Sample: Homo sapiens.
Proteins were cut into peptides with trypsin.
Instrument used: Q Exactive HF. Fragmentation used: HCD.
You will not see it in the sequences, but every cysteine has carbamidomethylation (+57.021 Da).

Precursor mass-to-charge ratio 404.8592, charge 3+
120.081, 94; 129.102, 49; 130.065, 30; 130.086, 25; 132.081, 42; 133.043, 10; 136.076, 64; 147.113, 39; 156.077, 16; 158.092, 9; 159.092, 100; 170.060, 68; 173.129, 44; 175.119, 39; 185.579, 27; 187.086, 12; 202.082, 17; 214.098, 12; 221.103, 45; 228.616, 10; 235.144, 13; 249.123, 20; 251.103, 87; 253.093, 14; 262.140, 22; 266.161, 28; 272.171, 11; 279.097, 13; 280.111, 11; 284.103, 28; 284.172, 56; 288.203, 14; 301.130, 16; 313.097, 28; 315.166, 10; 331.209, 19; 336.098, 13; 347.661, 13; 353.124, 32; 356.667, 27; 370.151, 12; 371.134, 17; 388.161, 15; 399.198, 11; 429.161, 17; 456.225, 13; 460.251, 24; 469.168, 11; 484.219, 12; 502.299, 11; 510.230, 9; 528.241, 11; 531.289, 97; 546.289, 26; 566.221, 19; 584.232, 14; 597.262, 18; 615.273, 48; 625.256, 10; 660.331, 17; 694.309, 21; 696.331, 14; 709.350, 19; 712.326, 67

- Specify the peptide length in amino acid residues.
  It contains 10 residues.

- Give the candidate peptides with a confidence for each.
  WNSLPSEN(deam)HK (confidence 99%)

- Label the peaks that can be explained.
  129.10 (y1-H2O); 130.09 (y1-NH3); 147.11 (y1); 159.09 (Imm-W); 266.16 (y2-H2O); 284.10 (b2-NH3); 284.17 (y2); 301.13 (b2); 315.17 (internal NSL); 347.66 (y6-H2O(2+)); 356.67 (y6(2+)); 370.15 (b3-H2O); 371.13 (b3-NH3); 388.16 (b3); 399.20 (y3); 429.16 (internal PSEN(deam)); 469.17 (internal SEN(deam)H); 484.22 (b4-NH3); 510.23 (y4-H2O); 528.24 (y4); 566.22 (internal PSEN(deam)H); 597.26 (y5-H2O); 615.27 (y5); 694.31 (y6-H2O); 712.33 (y6)

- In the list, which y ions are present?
  y1, y2, y3, y4, y5 and y6.

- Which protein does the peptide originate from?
  Mitochondrial import receptor subunit TOM34 (TOMM34, Q15785), residues 158 to 167.

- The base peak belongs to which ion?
  The peak at m/z 159.092 belongs to Imm-W, i.e. the immonium ion of tryptophan.